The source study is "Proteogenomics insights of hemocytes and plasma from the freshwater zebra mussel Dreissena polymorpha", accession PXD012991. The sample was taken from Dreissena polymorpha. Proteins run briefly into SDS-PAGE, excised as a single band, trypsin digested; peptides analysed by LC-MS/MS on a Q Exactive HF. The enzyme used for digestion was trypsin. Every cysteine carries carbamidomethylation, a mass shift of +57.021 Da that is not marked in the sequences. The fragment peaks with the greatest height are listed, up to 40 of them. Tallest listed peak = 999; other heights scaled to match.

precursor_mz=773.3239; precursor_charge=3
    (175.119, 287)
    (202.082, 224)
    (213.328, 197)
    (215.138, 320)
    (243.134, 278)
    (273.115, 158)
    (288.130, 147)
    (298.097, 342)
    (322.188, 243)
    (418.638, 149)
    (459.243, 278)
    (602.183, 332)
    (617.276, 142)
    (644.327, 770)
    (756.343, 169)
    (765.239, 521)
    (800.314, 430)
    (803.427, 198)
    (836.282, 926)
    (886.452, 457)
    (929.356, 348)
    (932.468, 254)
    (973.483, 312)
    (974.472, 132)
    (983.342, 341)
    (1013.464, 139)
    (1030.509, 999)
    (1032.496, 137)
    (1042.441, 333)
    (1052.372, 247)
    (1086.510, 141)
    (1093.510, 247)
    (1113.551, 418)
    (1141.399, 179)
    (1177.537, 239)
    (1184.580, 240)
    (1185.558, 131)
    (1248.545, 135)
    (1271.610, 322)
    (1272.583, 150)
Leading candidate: HCGSCYAFSAM[+15.9949]GSLEGQHFR (99%)
Mods: oxidation on M11; Elemental formula: C97H140N30O31S3; Calculated mass: 2316.9463 Da; Explained intensity: 67%; Backbone bonds with an ion: 13 of 19; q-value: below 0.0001; Order not fixed by the main ion series: H1-C2, G3-C5, S9-A10, L14-E15, G16-Q17
Ion assignments: y1 +R (175.119); y2 +F (322.188); y3 +H (459.243); y5 +GQ (644.327); y7 +LE (886.452); y8 +S (973.483); y9 +G (1030.509); y10 +M[+15.9949] (1177.537); b2 +HC (298.097); b5 +GSC (602.183); b6 +Y (765.239); b7 +A (836.282); b7++ (418.638); b8 +F (983.342); b10 +SA (1141.399); y6-NH3 (756.343); y9-NH3 (1013.464); y11-CH4SO (1184.580); y12-CH4SO (1271.610); b9-H2O (1052.372); internal LE-CO (215.138); internal LE (243.134)